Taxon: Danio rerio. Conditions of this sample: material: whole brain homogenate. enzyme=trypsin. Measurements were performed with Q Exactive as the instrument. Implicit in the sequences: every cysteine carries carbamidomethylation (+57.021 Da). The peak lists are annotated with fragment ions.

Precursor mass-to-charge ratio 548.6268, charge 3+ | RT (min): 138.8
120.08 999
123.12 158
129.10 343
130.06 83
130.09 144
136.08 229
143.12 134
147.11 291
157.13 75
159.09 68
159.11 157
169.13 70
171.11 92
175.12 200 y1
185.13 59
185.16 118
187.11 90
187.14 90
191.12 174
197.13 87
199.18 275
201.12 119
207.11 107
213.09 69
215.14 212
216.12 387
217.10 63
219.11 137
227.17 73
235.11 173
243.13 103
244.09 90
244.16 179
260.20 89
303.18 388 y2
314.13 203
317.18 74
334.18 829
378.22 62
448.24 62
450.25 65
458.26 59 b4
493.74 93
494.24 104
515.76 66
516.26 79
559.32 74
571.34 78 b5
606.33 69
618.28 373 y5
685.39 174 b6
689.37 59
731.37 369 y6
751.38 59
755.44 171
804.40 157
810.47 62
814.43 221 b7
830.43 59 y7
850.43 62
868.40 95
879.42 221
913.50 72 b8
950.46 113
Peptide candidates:
#1 KITDINEVIAEDQR | confident
Bond coverage: 8 of 13
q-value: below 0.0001
Neutral mass: 1642.859 Da